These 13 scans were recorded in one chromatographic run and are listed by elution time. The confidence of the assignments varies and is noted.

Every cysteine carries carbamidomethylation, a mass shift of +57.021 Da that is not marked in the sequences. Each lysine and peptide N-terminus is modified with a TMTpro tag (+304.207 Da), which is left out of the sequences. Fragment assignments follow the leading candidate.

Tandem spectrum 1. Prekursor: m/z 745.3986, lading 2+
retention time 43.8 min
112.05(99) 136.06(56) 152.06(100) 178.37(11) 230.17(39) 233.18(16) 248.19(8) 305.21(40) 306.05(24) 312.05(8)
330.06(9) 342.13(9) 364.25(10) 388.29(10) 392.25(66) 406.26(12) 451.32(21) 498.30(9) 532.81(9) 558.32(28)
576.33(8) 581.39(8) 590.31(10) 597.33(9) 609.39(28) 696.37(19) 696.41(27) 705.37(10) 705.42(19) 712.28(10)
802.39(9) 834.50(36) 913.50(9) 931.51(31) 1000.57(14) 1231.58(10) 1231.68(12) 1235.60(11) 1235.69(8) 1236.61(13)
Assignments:
305.21 → cleaved tag
364.25 → a1
392.25 → b1
451.32 → y1
558.32 → b3-98
609.39 → y3
696.41 → prec-98^2
834.50 → y5
1000.57 → y7-98
ID: SPS[+79.9663]PQGTK, probability 99%
Mods: phosphorylation on S3; Calculated mass: 1488.7835 Da; Protein's organism: Mus musculus; Order not shown by the fragments: P2-S3, P4-Q5, G6-T7

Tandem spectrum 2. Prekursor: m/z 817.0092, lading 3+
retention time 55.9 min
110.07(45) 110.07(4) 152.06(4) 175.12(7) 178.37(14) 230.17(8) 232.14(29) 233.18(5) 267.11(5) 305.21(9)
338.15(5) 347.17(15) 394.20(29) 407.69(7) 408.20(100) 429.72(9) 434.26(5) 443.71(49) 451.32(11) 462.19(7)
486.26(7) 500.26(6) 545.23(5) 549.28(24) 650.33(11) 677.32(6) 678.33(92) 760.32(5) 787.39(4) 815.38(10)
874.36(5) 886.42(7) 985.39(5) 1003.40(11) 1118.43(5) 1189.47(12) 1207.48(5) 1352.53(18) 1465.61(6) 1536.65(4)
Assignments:
110.07 → Imm-H
175.12 → y1
232.14 → y2
267.11 → EH internal
305.21 → cleaved tag
338.15 → EHA internal
347.17 → y3
408.20 → b4^2
434.26 → b1
443.71 → b5^2
462.19 → y4
500.26 → b6^2
545.23 → y5-98
549.28 → b2
650.33 → a3
678.33 → b3
760.32 → y7-98
787.39 → a4
815.38 → b4
874.36 → y8-98
886.42 → b5
1003.40 → y9-98
1118.43 → y10-98
1189.47 → y11-98
1352.53 → y12-98
1465.61 → y13-98
1536.65 → y14-98
ID: EDEHAIYADENTNT[+79.9663]DDGR, probability 85%; EDEHAIYADENT[+79.9663]NTDDGR, probability 10%
These differ only in where the modification sits.
Mods: phosphorylation on T14; Calculated mass: 2448.0039 Da; Protein's organism: Mus musculus; Order not shown by the fragments: Y7-T14

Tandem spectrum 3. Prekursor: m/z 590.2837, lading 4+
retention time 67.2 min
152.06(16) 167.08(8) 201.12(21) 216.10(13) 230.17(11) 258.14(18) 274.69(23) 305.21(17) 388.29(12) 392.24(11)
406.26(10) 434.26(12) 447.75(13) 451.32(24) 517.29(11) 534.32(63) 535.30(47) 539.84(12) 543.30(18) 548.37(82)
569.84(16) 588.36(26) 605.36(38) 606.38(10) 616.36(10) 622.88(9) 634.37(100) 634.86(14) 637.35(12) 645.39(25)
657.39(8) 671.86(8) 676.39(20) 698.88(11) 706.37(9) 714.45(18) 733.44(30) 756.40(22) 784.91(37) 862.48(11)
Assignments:
201.12 → TV internal
216.10 → SQ internal
274.69 → y2^2
305.21 → cleaved tag
406.26 → a1
434.26 → b1
451.32 → y1
517.29 → b2-18
535.30 → b2
548.37 → y2
606.38 → a3
616.36 → b3-18
634.37 → b3
714.45 → y4-98
733.44 → b4
862.48 → b5
ID: ETVVESQSSQS[+79.9663]PS[+79.9663]PK, probability 50%; ETVVES[+79.9663]QSSQSPS[+79.9663]PK, probability 15%; ETVVESQSS[+79.9663]QSPS[+79.9663]PK, probability 10%; ETVVESQS[+79.9663]SQSPS[+79.9663]PK, probability 10%
These differ only in where the modification sits.
Protein's organism: Mus musculus

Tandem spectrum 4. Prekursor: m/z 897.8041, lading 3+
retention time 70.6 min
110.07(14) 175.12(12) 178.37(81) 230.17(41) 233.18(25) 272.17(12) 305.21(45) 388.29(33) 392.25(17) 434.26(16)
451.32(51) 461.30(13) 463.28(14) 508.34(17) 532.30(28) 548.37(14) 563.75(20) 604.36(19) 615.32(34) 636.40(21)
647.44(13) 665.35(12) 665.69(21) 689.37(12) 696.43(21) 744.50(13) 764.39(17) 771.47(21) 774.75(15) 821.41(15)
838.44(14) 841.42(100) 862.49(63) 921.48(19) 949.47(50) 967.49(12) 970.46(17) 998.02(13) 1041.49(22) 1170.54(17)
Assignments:
305.21 → cleaved tag
434.26 → b1
451.32 → y1
463.28 → a2
508.34 → y2
604.36 → b3
636.40 → y4
696.43 → y8^2
764.39 → b4
821.41 → b5
862.49 → y6
921.48 → a6
949.47 → b6
ID: EGLCGQPSS[+79.9663]PKPEGAGK, probability 80%; EGLCGQPS[+79.9663]SPKPEGAGK, probability 20%
These differ only in where the modification sits.
Protein's organism: Mus musculus

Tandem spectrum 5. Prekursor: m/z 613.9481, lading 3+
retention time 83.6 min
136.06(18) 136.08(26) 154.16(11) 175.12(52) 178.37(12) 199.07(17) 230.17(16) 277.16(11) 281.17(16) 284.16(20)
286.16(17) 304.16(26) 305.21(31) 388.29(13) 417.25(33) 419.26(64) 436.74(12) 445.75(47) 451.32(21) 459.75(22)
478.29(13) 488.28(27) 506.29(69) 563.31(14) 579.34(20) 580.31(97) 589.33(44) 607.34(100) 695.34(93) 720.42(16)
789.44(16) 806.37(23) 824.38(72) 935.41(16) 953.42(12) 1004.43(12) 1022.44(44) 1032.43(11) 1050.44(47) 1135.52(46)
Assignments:
136.08 → Imm-Y
175.12 → y1
277.16 → YI internal
304.16 → y2
305.21 → cleaved tag
417.25 → y3
419.26 → b1
478.29 → a2
488.28 → b2-18
506.29 → b2
579.34 → a3
580.31 → y4
589.33 → b3-18
607.34 → b3
695.34 → y5
720.42 → b4
789.44 → b5-98
806.37 → y6-18
824.38 → y6
935.41 → y7-18
953.42 → y7
1022.44 → y8-98
1135.52 → y9-98
ID: NSTLS[+79.9663]EEDYIER, probability 99%
Mods: phosphorylation on S5; Calculated mass: 1838.8260 Da; Protein's organism: Mus musculus; Order not shown by the fragments: none

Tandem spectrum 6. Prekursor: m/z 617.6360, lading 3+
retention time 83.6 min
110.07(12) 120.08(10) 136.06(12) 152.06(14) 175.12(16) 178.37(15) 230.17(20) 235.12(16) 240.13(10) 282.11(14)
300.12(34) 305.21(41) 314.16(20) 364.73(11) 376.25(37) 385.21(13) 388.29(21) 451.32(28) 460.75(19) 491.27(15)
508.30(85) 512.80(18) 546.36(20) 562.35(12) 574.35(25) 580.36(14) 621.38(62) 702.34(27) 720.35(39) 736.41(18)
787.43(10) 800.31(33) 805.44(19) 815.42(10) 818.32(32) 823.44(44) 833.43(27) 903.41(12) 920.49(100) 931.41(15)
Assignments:
110.07 → Imm-H
175.12 → y1
235.12 → PH internal
282.11 → PSD-18 internal
300.12 → PSD internal
305.21 → cleaved tag
460.75 → y8^2
491.27 → y4-17
508.30 → y4
621.38 → y5
720.35 → b5-98
736.41 → y6
800.31 → b5-18
805.44 → y7-18
818.32 → b5
823.44 → y7
833.43 → b6-98
903.41 → a6
920.49 → y8
931.41 → b6
ID: S[+79.9663]SDSGLPSDIPHVR, probability 50%; SS[+79.9663]DSGLPSDIPHVR, probability 45%; SSDS[+79.9663]GLPSDIPHVR, probability 5%
These differ only in where the modification sits.
Protein's organism: Mus musculus

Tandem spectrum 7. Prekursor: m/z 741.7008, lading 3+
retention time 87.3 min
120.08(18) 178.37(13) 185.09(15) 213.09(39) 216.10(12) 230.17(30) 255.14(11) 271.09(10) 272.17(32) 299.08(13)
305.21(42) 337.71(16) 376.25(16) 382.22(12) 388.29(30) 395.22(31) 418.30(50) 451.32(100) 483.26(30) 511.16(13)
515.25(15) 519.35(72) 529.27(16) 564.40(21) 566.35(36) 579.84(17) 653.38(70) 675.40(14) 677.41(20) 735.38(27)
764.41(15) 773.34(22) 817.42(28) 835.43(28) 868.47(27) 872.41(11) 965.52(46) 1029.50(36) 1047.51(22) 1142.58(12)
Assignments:
185.09 → PS internal
213.09 → PD internal
216.10 → SQ internal
305.21 → cleaved tag
382.22 → y4-18^2
418.30 → b1
451.32 → y1
483.26 → y6^2
519.35 → b2
566.35 → y2
653.38 → y3
675.40 → b4-98
764.41 → y4-17
835.43 → b5-98
868.47 → y5
965.52 → y6
1047.51 → b7-98
ID: LTSS[+79.9663]CPDLPSQSDK, probability 60%; LTS[+79.9663]SCPDLPSQSDK, probability 40%
These differ only in where the modification sits.
Protein's organism: Mus musculus

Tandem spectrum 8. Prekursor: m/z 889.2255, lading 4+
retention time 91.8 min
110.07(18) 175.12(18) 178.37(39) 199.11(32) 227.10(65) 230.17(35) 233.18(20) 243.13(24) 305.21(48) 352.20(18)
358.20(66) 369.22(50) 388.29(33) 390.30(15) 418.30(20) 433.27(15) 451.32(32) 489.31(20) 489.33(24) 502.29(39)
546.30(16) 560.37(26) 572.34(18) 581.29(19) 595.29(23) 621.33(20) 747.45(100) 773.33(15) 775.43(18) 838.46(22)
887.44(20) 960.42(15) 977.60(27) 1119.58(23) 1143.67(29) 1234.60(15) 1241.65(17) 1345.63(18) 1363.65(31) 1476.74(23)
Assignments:
305.21 → cleaved tag
390.30 → a1
418.30 → b1
451.32 → y1
489.33 → b2
560.37 → b3
ID: IAAPELQKGDS[+79.9663]DSEEDEPAKK, probability 30%; IAAPELQKGDSDS[+79.9663]EEDEPAKK, probability 25%
These differ only in where the modification sits.

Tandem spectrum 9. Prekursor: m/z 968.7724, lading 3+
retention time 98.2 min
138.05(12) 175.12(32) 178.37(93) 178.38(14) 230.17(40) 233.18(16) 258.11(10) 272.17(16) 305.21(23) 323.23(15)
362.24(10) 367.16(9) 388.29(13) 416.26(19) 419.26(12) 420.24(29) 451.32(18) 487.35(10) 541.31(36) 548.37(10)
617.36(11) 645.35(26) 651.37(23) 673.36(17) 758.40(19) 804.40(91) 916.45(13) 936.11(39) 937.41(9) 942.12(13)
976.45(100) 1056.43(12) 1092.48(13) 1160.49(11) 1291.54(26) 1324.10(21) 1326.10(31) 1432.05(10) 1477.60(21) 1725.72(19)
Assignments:
175.12 → y1
258.11 → QE internal
305.21 → cleaved tag
416.26 → y3
420.24 → b1
541.31 → b4^2
673.36 → y5
758.40 → b8^2
804.40 → y6
936.11 → prec-98^3
976.45 → y8
1160.49 → y10-98
1291.54 → y11-98
1477.60 → y13-98
1725.72 → y15-98
ID: DNKDTFGEMS[+79.9663]DGDMQEQLR, probability 99%
Mods: phosphorylation on S10; Calculated mass: 2903.2964 Da; Protein's organism: Mus musculus; Order not shown by the fragments: N2-D4, T5-E8, M9-D11, G12-D13, Q15-E16, Q17-L18

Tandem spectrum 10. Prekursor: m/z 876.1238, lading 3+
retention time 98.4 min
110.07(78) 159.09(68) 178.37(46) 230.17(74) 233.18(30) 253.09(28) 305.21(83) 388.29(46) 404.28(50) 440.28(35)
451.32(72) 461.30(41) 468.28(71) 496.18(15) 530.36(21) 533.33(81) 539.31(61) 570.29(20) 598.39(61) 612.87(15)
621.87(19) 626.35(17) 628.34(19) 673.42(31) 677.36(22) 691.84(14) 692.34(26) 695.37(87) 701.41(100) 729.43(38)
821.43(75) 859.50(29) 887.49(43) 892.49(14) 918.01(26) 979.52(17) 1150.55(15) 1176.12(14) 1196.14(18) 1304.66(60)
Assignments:
305.21 → cleaved tag
440.28 → a1
451.32 → y1
468.28 → b1
539.31 → b2
598.39 → y2
612.87 → b6-98^2
626.35 → b3
695.37 → b4-98
729.43 → y3
892.49 → y4
979.52 → y5
1304.66 → y8
ID: YASS[+79.9663]PKPNNSYMFK, probability 98%
Mods: phosphorylation on S4; Calculated mass: 2625.3484 Da; Protein's organism: Mus musculus; Order not shown by the fragments: S4-K6, P7-N9

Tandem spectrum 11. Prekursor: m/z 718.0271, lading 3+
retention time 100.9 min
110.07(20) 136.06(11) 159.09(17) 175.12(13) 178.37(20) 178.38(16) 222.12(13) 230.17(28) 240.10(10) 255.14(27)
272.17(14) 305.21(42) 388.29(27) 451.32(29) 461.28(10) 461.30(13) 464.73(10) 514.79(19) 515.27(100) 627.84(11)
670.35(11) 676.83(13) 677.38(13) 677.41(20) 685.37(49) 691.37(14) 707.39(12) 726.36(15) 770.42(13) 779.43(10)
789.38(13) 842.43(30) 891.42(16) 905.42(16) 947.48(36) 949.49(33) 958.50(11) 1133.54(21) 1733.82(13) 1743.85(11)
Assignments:
159.09 → Imm-W
175.12 → y1
255.14 → y2-17
272.17 → y2
305.21 → cleaved tag
461.28 → b3-98^2
515.27 → y4
685.37 → prec-98^3
770.42 → b8-98^2
905.42 → y7
1133.54 → y9
ID: S[+79.9663]KDVEFQDGWPR, probability 90%
Mods: phosphorylation on S1; Calculated mass: 2151.0647 Da; Protein's organism: Mus musculus; Order not shown by the fragments: S1-D3, V4-E5, F6-D8, G9-W10

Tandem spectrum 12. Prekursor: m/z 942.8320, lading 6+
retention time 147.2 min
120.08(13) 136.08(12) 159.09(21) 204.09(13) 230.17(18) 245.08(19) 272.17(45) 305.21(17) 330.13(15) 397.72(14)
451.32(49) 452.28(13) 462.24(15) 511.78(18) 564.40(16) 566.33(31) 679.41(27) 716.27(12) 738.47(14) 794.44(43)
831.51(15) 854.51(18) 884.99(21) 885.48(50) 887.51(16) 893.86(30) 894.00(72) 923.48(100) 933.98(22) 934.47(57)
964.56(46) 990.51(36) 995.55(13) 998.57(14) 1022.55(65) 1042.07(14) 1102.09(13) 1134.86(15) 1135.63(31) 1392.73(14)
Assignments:
120.08 → Imm-F
159.09 → Imm-W
245.08 → DE internal
305.21 → cleaved tag
330.13 → EAE internal
451.32 → y1
452.28 → b1
564.40 → y2
566.33 → b2
679.41 → b3
738.47 → y4
794.44 → b4
831.51 → y10-98^2
923.48 → b5
964.56 → y6
1022.55 → b6
1135.63 → b7
1392.73 → b9
ID: FNIDEVLQEWEAEHGKDETNGPANQKPVKS[+79.9663]PESSIK, probability 85%
Mods: phosphorylation on S30; Calculated mass: 5650.9627 Da; Protein's organism: Mus musculus; Order not shown by the fragments: Q8-E9, W10-S30, P31-E32

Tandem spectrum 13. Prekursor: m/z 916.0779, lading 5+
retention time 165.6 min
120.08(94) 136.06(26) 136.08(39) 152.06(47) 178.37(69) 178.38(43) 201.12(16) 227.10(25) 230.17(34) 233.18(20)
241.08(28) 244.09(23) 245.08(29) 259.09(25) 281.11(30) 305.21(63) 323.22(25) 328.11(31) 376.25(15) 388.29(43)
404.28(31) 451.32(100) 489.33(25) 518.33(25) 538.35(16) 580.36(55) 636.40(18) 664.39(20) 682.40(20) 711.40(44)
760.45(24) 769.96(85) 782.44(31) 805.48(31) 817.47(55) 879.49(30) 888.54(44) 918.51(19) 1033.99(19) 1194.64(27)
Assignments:
120.08 → Imm-F
305.21 → cleaved tag
376.25 → b1
451.32 → y1
489.33 → b2
580.36 → y2
636.40 → b3
711.40 → y3
769.96 → b8^2
782.44 → y4
879.49 → b5
ID: ALFQDVQKPS[+79.9663]QDEWGKTQEAMEAALAMEK, probability 60%; ALFQDVQKPSQDEWGKT[+79.9663]QEAMEAALAMEK, probability 30%
These differ only in where the modification sits.

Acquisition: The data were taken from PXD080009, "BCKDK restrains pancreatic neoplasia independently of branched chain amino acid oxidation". This sample is of Mus musculus origin. Recorded for this sample: material: pancreas tissue; extract: phosphopeptide enrichment (Fe-NTA). Protease: trypsin. Fragmentation was carried out by HCD, with Orbitrap Fusion Lumos as the instrument.